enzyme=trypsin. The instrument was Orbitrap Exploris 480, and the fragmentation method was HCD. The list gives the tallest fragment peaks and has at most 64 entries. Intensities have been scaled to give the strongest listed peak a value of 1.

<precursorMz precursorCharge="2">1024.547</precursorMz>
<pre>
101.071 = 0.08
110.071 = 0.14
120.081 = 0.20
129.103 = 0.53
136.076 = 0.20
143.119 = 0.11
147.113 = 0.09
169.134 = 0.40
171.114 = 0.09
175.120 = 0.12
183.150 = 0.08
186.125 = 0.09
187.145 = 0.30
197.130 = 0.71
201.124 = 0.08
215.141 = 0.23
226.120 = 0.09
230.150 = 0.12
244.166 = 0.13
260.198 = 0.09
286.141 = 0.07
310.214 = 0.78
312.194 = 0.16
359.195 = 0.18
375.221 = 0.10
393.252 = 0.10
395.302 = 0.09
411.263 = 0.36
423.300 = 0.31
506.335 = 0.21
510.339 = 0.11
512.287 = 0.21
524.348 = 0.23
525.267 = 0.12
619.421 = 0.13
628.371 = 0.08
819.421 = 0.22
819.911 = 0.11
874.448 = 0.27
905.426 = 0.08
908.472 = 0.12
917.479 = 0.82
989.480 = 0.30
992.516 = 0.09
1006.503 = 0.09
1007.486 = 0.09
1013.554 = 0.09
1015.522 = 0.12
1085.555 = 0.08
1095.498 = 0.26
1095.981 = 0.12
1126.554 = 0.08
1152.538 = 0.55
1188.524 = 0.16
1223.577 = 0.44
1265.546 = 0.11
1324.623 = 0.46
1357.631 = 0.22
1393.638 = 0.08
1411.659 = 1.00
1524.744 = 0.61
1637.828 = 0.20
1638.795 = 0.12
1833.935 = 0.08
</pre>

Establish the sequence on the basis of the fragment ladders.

A precursor at m/z 1024.547 with charge 2+ means a neutral mass of 2047.079 Da.

Start at 19.018 (water plus a proton) and follow the y series from the C-terminus:
y1 147.113: +128.095 = K
y2 260.198: +113.085 = L/I
y4 512.287: +252.089 = possibly D + H
y? 874.448: +362.161 = a gap (residues unknown)
y? 989.480: +115.032 = D
y? 1152.538: +163.058 = Y
y? 1223.577: +71.039 = A
y? 1324.623: +101.046 = T
y? 1411.659: +87.036 = S
y? 1524.744: +113.085 = L/I
y? 1637.828: +113.084 = L/I
y? 1833.935: +196.107 = possibly P + V
Going from the last y ion to the whole peptide (MH+): 214.15 = possibly L/I + T

Take a proton (1.007) as the start and read the b series from the N-terminus:
b2 215.141: +214.134 = possibly L/I + T
b3 312.194: +97.053 = P
b4 411.263: +99.069 = V
b5 524.348: +113.085 = L/I

Partial sequence: [gap 214.134]PVLLSTAYD[gap 362.161][gap 252.089]LK. L is written for L/I.

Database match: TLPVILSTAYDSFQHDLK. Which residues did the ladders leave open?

TL weighs 214.132, for the gap of 214.134.
SFQ weighs 362.159, for the gap of 362.161.
HD weighs 252.086, for the gap of 252.089.
Calculated mass 2047.063 Da; observed 2047.079 Da.

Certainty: confident
Assignments: 147.11 y1; 260.20 y2; 512.29 y4; 874.45 y7; 989.48 y8; 1152.54 y9; 1223.58 y10; 1324.62 y11; 1411.66 y12; 1524.74 y13; 1637.83 y14; 819.42 y14(2+); 1833.94 y16; 917.48 y16(2+); 215.14 b2; 312.19 b3; 411.26 b4; 524.35 b5; 129.10 y1-18; 1393.64 y12-18; 908.47 y16-18(2+); 197.13 b2-18; 393.25 b4-18; 506.34 b5-18; 619.42 b6-18; 187.15 a2; 201.12 internal-LS; 310.21 internal-LPV; 423.30 internal-LPVI; 101.07 imm. Q; 110.07 imm. H; 120.08 imm. F; 136.08 imm. Y